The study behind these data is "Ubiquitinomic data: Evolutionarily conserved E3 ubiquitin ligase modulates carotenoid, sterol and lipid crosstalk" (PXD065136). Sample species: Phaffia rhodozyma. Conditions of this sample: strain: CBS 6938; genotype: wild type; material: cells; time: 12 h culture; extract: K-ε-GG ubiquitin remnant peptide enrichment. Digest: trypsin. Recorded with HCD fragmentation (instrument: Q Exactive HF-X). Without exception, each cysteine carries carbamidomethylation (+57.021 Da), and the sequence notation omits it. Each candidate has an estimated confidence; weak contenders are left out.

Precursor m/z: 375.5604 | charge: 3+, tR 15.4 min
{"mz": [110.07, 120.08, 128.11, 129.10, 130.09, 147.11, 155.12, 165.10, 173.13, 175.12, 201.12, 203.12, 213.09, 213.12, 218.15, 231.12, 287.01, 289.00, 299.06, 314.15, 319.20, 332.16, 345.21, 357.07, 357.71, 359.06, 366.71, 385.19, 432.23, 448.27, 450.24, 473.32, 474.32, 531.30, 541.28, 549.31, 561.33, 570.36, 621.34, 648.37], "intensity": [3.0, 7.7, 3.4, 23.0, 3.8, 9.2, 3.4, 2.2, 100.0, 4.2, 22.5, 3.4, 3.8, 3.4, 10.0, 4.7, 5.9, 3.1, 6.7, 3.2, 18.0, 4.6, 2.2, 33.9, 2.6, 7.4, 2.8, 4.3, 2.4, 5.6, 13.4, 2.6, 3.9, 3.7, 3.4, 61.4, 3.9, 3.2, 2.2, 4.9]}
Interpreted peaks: 147.11 -> y1 +K, 345.21 -> y3 +PT, 570.36 -> y5 +PK, 448.27 -> y8(2+) +PDL, 129.10 -> y1-H2O, 130.09 -> y1-NH3, 213.12 -> b2-NH3
Interpretation: TKPDLPKPTK
Confidence: 90%
Chemical formula: C51H89N13O15
Share of listed intensity explained: 12%
Cleavages seen: 4 of 9
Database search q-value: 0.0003
Another precursor seems to contribute: TVVMTAK/2 at m/z 375.21, with 201.12 -> b2, 218.15 -> y2, 319.20 -> y3, 450.24 -> y4, 549.31 -> y5, 648.37 -> y6